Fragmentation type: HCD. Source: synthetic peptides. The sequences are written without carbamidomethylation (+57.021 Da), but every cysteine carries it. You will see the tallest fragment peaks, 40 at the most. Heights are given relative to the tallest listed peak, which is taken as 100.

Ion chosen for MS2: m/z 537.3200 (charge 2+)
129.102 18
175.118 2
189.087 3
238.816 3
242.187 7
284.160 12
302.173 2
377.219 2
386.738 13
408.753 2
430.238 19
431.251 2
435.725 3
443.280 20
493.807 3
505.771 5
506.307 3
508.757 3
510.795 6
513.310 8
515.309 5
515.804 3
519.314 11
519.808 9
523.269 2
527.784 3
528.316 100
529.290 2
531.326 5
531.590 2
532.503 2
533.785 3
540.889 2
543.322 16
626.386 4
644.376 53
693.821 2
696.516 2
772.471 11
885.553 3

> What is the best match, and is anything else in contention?
STLKTLPGTR (secure, 99%)

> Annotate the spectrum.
{"528.316": "precursor-H2O(2+)", "644.376": "y6", "443.280": "y8(2+)", "430.238": "y4", "543.322": "y5", "386.738": "y7(2+)", "284.160": "b3-H2O", "772.471": "y7", "513.310": "b5-H2O", "242.187": "int(LK)", "626.386": "b6-H2O", "493.807": "y9(2+)", "885.553": "y8", "189.087": "b2", "302.173": "b3", "175.118": "y1"}

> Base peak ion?
The signal at m/z 528.316 corresponds to precursor-H2O(2+), namely the whole peptide after loss of water.

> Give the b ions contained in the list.
b2 and b3.

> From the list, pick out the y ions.
y1, y4, y5, y6, y7, y8 and y9.

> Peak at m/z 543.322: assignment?
Peak at m/z 543.322, assigned y5: the last 5 residues (LPGTR), charge 1+.